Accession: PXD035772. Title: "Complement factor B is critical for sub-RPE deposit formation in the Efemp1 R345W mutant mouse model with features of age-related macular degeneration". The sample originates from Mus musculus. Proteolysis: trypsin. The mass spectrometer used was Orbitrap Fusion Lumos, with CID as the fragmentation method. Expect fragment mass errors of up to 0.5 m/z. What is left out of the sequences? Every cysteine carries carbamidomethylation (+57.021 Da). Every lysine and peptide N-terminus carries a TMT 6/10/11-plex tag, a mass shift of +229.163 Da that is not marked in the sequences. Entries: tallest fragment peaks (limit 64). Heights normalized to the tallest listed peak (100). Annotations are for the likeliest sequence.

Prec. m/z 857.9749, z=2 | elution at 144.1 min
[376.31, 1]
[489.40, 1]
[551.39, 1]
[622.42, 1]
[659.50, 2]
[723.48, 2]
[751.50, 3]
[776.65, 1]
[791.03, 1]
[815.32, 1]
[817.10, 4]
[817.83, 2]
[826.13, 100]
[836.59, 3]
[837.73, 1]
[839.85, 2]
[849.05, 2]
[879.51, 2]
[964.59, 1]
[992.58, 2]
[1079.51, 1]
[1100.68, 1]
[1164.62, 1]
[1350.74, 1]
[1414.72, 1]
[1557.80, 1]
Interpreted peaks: y1 +K (376.31) | y2 +L (489.40) | y5 +LSM[Oxidation] (836.59) | b3 +ASY (551.39) | b4 +A (622.42) | b5 +E (751.50) | b6 +Q (879.51) | b7 +L (992.58) | y5 M+1 (837.73)
Sequence: ASYAEQLSM[Oxidation]LK, 0.90
Modifications: oxidation on M9; Precursor mass error: -1.4 ppm; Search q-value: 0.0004; Organism: Mus musculus; Neutral mass: 1713.935 Da